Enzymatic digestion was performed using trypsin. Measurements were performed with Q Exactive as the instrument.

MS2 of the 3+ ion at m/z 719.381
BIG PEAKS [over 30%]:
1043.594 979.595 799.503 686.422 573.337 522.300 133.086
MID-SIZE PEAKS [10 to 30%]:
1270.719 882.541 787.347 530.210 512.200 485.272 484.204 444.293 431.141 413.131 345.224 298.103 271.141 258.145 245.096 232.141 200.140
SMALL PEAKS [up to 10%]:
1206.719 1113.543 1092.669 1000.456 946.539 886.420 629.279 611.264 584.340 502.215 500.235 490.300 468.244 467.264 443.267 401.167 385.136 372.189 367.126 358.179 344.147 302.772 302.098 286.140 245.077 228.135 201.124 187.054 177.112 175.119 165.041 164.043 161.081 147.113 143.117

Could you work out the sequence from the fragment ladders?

Precursor m/z 719.381, charge 3+, neutral mass 2155.121 Da.

y ladder, read from the C-terminal end, beginning with water plus a proton (19.018):
y1 175.119: +156.101 = R
y2 232.141: +57.022 = G
y3 345.224: +113.083 = L/I
y4 444.293: +99.069 = V
y5 573.337: +129.044 = E
y6 686.422: +113.085 = L/I
y7 799.503: +113.081 = L/I
y8 946.539: +147.036 = M(+15.99)
y9 1043.594: +97.055 = P
y11 1270.719: +227.125 = a gap (could be A + R, or L/I + N, or Q + V, in either order)
Beyond the last y ion, up to the whole peptide (MH+): 885.41 = a gap of unknown composition

b series, N-terminal residue first, counted from a proton (1.007):
b2 245.077: +244.070 = a gap (could be D + E, or M(+15.99) + P, in either order)
b? 431.141: +186.064 = a gap (could be W, or A + D, or E + G, in either order)
b? 530.210: +99.069 = V
b? 629.279: +99.069 = V
b? 787.347: +158.068 = a gap (could be A + S, or G + T, in either order)
b? 886.420: +99.073 = V
b? 1000.456: +114.036 = N
b? 1113.543: +113.087 = L/I

These singly charged ions give only part of the sequence: [244.070 Da][186.064 Da]VV[158.068 Da]VNLPM[+15.9949]LLEVLGR. Mass does not tell L from I, so L stands for either.

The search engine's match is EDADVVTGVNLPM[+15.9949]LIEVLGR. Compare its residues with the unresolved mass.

ED accounts for the 244.070 gap (calc. 244.070).
AD accounts for the 186.064 gap (calc. 186.064).
TG accounts for the 158.068 gap (calc. 158.069).
Whole peptide: calculated 2155.119 Da, measured 2155.121.

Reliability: almost certain, 99%
Assigned peaks: 175.119: y1 | 200.140: internal-NL-28 | 201.124: internal-VT | 228.135: internal-NL | 232.141: y2 | 245.077: b2 | 245.096: internal-PM[+15.9949] | 258.145: internal-VTG | 271.141: internal-GVN | 286.140: internal-ADV | 298.103: b3-18 | 302.098: internal-DAD | 345.224: y3 | 358.179: internal-LPM[+15.9949] | 372.189: internal-TGVN | 401.167: internal-DADV | 413.131: b4-18 | 431.141: b4 | 444.293: y4 | 490.300: y9-64(2+) | 502.215: a5 | 512.200: b5-18 | 522.300: y9(2+) | 530.210: b5 | 573.337: y5 | 611.264: b6-18 | 629.279: b6 | 686.422: y6 | 787.347: b8 | 799.503: y7 | 882.541: y8-64 | 886.420: b9 | 946.539: y8 | 979.595: y9-64 | 1000.456: b10 | 1043.594: y9 | 1113.543: b11 | 1206.719: y11-64 | 1270.719: y11